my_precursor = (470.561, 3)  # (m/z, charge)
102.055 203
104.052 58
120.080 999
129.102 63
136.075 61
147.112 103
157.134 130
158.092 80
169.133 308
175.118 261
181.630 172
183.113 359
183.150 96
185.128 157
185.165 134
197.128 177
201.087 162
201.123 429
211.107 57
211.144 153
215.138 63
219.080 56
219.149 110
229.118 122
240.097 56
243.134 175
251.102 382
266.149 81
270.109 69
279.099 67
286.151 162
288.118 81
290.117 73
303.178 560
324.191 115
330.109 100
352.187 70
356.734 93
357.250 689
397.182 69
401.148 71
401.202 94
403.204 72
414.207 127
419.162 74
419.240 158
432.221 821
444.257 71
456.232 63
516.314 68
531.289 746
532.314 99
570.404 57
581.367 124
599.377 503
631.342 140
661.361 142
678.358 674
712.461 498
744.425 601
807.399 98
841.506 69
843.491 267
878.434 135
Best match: LAESMAEFVEQR
Match probability: 99%
PTMs: none; Chemical formula: C60H96N16O21S; Monoisotopic mass: 1408.6657 Da; Observed mass: 1408.661 Da
Peak annotations:
175.118	y1
303.178	y2
432.221	y3
531.289	y4
266.149	y4++
678.358	y5
807.399	y6
878.434	y7
185.128	b2
401.202	b4
158.092	y1-NH3
286.151	y2-NH3
414.207	y3-H2O
157.134	a2
270.109	internal-AES-H2O
288.118	internal-AES
290.117	internal-SMA
419.162	internal-AESM
102.055	E immonium
104.052	M immonium
120.080	F immonium

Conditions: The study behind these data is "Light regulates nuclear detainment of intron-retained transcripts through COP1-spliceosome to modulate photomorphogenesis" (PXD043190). The sample originates from Arabidopsis thaliana. Sample details: genotype: DCS2 overexpression (YFP tag); treatment: immunoprecipitation bait DCS2 (YFP tag). Proteolysis: trypsin. The fragmentation method was HCD, and the measurements were made on Orbitrap Fusion.